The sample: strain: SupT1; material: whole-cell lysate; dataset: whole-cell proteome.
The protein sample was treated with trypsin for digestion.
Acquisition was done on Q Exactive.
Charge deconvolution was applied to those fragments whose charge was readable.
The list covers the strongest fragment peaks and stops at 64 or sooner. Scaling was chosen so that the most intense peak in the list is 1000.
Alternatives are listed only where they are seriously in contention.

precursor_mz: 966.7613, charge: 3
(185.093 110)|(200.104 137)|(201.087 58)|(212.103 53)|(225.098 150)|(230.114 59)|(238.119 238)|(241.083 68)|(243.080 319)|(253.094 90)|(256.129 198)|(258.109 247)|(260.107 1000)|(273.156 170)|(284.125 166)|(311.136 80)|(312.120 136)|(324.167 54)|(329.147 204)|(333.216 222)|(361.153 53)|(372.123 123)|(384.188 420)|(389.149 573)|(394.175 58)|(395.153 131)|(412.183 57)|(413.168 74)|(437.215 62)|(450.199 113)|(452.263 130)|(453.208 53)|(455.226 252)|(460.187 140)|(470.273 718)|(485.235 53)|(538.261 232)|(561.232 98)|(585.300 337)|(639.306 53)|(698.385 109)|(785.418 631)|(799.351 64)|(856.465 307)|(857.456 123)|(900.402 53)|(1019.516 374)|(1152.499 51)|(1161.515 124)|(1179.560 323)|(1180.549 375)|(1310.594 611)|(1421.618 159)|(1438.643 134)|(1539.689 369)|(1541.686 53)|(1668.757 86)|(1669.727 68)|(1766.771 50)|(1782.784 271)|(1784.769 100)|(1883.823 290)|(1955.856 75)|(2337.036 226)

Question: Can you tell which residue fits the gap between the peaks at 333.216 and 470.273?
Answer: The difference is 137.057, which corresponds to histidine (H), residue mass 137.059.

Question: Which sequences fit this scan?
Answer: MQEATPSAQATNETQMC(+57.02)YASLDHSVK
Probability: 0.99

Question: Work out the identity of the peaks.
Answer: [(185.093, "internal PS"), (200.104, "internal AQ"), (201.087, "internal EA"), (212.103, "internal TQ-18"), (225.098, "internal HS"), (230.114, "internal TQ"), (238.119, "internal PSA-18"), (243.080, "b2-17"), (253.094, "internal DH"), (256.129, "internal PSA"), (258.109, "internal QE"), (260.107, "b2"), (311.136, "internal QEA-18"), (324.167, "internal HSV"), (329.147, "internal QEA"), (333.216, "y3"), (361.153, "a3"), (372.123, "b3-17"), (384.188, "internal PSAQ"), (389.149, "b3"), (452.263, "y4-18"), (453.208, "internal SLDH"), (455.226, "internal PSAQA"), (460.187, "b4"), (470.273, "y4"), (561.232, "b5"), (585.300, "y5"), (698.385, "y6"), (785.418, "y7"), (856.465, "y8"), (1019.516, "y9"), (1179.560, "y10"), (1310.594, "y11"), (1421.618, "y12-17"), (1438.643, "y12"), (1539.689, "y13"), (1668.757, "y14"), (1782.784, "y15"), (1883.823, "y16")]